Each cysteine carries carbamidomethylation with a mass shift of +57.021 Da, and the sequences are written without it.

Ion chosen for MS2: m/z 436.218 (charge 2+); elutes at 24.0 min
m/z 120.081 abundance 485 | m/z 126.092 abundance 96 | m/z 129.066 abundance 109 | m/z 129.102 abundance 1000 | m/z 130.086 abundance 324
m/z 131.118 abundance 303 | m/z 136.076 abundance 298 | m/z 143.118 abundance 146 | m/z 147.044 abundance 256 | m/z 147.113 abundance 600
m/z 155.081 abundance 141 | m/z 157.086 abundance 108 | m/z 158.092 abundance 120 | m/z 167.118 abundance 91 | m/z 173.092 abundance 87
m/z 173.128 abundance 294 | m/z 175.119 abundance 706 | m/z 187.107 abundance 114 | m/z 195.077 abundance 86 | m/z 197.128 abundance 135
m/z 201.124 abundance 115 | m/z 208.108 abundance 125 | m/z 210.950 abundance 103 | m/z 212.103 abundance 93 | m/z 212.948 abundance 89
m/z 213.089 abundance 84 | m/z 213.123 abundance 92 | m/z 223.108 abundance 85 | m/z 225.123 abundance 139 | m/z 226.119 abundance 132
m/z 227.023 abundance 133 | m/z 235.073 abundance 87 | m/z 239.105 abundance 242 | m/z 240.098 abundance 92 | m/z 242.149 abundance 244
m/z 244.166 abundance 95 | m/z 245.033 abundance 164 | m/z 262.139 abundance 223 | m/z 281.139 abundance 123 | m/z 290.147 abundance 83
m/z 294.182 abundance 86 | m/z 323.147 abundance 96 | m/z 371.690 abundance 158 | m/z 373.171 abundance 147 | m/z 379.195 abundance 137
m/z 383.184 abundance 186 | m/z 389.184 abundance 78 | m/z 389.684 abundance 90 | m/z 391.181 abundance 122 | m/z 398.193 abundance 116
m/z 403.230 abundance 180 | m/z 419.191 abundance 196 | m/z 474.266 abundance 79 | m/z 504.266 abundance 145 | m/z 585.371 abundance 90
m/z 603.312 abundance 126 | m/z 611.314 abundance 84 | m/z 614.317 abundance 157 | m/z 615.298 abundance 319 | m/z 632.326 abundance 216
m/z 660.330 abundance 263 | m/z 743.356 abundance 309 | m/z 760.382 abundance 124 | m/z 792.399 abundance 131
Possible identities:
* NPGEALDR	99%
Molecular formula: C35H58N12O14
Calculated monoisotopic mass: 870.4195 Da
Cleavages seen: 7 of 7
Protein: Phosphatidylinositol 4,5-bisphosphate 3-kinase catalytic subunit delta isoform (PIK3CD, O00329)
Residues: 863-870
Taxon: Homo sapiens
Precursor neutral mass: 870.421 Da
Order not fixed by the main ion series: none
Fragment matches:
y1: 175.119
y2: 290.147
y3: 403.230
y4: 474.266
y5: 603.312
y6: 660.330
y7 2+: 379.195
b2: 212.103
y1-NH3: 158.092
b2-NH3: 195.077

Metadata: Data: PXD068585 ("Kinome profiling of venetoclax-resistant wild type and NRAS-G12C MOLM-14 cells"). Origin (species): Homo sapiens. Experimental condition: strain: MOLM-14; material: cells; genotype: NRAS G12C; extract: multiplexed kinase inhibitor bead enrichment. The enzyme used for digestion was trypsin. Peptides were fragmented with HCD and the spectra were recorded on Q Exactive HF.